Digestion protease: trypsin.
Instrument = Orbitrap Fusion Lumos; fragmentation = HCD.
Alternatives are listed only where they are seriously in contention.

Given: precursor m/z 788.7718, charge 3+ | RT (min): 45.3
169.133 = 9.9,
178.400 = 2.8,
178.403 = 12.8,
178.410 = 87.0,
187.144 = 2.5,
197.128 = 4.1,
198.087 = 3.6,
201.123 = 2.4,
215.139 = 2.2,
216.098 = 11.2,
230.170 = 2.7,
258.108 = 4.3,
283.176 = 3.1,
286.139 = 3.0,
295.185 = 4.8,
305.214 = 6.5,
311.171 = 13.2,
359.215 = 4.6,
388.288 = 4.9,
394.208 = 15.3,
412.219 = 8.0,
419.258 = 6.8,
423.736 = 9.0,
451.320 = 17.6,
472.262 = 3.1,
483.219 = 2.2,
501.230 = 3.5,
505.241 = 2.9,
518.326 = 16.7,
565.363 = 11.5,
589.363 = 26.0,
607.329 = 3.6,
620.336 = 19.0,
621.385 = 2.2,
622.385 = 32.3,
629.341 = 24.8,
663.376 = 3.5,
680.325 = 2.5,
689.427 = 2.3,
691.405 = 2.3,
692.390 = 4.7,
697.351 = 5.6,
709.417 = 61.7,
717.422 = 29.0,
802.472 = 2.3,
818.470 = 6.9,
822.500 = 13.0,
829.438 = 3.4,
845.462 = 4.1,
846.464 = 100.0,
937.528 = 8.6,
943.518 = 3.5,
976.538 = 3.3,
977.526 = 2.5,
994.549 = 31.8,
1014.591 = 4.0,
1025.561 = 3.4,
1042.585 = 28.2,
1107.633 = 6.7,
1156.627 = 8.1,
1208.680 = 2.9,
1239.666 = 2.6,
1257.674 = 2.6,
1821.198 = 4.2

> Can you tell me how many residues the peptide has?
17 residues long.

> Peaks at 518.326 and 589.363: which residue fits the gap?
A gap of 71.037 fits alanine (A), residue mass 71.037.

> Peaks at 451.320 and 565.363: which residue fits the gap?
Peak-to-peak difference 114.043; matches asparagine (N), residue mass 114.043.

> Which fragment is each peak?
846.464 -> b5; 709.417 -> y4; 622.385 -> y3; 994.549 -> y7; 717.422 -> b4; 1042.585 -> b7; 589.363 -> b3; 451.320 -> y1; 518.326 -> b2; 311.171 -> PVN internal; 822.500 -> y5; 565.363 -> y2; 216.098 -> NT internal; 169.133 -> PV-CO internal; 937.528 -> y6; 1156.627 -> b8; 412.219 -> PVNT internal; 818.470 -> a5; 419.258 -> b1; 1107.633 -> y8; 305.214 -> intact tag; 692.390 -> y4-NH3; 258.108 -> QE internal; 197.128 -> PV internal; 1014.591 -> a7; 198.087 -> NT-H2O internal; 943.518 -> b6; 1025.561 -> b7-NH3; 829.438 -> b5-NH3; 976.538 -> y7-H2O; 286.139 -> LGD internal; 1208.680 -> y9; 1239.666 -> b9-H2O; 1257.674 -> b9; 187.144 -> TL-CO internal; 977.526 -> y7-NH3; 201.123 -> IS internal; 689.427 -> a4; 691.405 -> y4-H2O; 215.139 -> TL internal

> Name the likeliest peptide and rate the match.
(+304.21)-NVAQEPVNTLGDISGNK(+304.21)
Est. probability: 99%

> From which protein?
Protein PRRC2C (PRRC2C, Q9Y520), residues 1463 to 1479.

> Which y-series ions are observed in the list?
y1, y2, y3, y4, y5, y6, y7, y8 and y9.